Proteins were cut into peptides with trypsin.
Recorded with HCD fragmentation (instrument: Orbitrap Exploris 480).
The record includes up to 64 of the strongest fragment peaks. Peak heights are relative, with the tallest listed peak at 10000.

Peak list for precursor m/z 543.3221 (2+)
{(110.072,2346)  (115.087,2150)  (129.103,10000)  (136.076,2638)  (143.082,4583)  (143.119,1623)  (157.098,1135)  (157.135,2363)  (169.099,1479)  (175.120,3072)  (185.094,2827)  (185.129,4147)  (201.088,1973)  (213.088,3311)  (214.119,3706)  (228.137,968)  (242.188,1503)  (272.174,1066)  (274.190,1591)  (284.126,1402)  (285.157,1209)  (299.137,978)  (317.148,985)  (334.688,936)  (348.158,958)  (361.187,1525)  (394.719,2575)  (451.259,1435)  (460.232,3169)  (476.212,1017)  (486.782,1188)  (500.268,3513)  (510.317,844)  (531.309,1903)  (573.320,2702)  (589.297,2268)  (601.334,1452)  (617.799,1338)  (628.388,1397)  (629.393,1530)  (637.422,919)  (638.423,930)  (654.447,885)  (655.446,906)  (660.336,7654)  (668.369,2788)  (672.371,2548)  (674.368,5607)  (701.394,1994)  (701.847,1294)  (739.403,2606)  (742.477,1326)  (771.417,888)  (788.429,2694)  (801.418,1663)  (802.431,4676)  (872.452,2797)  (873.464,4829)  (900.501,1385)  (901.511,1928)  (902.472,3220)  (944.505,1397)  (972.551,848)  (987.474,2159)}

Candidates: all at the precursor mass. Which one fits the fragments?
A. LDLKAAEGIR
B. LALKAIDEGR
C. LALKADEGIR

B fits best.

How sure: near certain, 99%
What each peak is: a(2)+ 157.135 | y(1)+ 175.120 | b(2)+ 185.129 | y(3)+ 361.187 | y(7)++ 394.719 | y(8)++ 451.259 | y(4)+ 476.212 | y(9)++ 486.782 | y(5)+ 589.297 | y(6)+ 660.336 | y(7)+ 788.429 | y(8)+ 901.511 | y(9)+ 972.551